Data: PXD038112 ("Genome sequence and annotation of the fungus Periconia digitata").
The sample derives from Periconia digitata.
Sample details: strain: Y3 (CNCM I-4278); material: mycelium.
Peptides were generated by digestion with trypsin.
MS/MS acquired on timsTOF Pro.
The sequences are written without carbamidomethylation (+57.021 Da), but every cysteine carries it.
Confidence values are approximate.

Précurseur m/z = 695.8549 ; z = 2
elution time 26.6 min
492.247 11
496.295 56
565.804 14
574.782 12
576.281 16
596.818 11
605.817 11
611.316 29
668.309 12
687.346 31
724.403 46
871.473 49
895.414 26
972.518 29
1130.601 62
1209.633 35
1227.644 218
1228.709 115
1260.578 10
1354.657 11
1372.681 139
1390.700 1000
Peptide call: YPGTTFIDHALR [99%]
Precursor mass error: -6.4 ppm
Cleavages seen: 7 of 11
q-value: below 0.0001
Protein match: ATP citrate synthase (PDIGIT_LOCUS504, A0A9W4XD58)
Residues: 244-255
Protein's organism: Periconia digitata
Residues the ladder does not order: G3-T4, H9-R12
Assigned peaks:
* 496.295 = y4+
* 565.804 = y10++
* 605.817 = y11-NH3++
* 611.316 = y5+
* 687.346 = prec-NH3++
* 724.403 = y6+
* 871.473 = y7+
* 895.414 = b8+
* 972.518 = y8+
* 1130.601 = y10+
* 1209.633 = y11-H2O+
* 1227.644 = y11+
* 1390.700 = prec+